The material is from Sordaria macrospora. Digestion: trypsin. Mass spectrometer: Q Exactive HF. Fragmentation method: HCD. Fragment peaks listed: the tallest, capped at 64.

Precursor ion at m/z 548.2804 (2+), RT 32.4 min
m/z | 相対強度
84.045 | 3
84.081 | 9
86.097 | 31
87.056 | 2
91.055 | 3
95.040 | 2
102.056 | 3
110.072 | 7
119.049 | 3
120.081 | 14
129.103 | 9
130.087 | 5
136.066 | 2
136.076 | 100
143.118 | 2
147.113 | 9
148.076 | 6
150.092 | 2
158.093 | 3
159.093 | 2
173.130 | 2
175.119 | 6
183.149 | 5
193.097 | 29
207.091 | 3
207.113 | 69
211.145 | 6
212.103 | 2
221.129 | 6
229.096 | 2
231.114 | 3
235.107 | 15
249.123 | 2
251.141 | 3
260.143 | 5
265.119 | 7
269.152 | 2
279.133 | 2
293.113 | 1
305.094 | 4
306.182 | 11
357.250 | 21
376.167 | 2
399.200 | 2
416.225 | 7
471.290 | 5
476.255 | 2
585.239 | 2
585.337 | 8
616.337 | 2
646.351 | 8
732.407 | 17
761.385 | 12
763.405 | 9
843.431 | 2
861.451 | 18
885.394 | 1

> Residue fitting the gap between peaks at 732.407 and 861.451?
The residue matching the gap of 129.044 is glutamate (E), residue mass 129.043.

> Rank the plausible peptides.
1. AYEFNNPLK (high, 99%)

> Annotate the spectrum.
* 147.113 = y1
* 357.250 = y3
* 471.290 = y4
* 585.337 = y5
* 732.407 = y6
* 861.451 = y7
* 235.107 = b2
* 129.103 = y1-H2O
* 130.087 = y1-NH3
* 843.431 = y7-H2O
* 207.113 = a2
* 183.149 = PL-CO internal
* 211.145 = PL internal
* 212.103 = NP internal
* 229.096 = NN internal
* 265.119 = YE-CO internal
* 293.113 = YE internal
* 84.045 = imm(E-H2O)
* 84.081 = imm(K-NH3)
* 86.097 = imm(L/I)
* 87.056 = imm(N)
* 102.056 = imm(E)
* 120.081 = imm(F)
* 136.076 = imm(Y)

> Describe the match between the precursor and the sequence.
Theoretical m/z 548.2771; mass error +6.0 ppm.

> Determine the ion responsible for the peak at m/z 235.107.
At m/z 235.107: b2, corresponding to the first 2 residues (AY), charge 1+.

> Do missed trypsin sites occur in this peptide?
Missed sites: 0.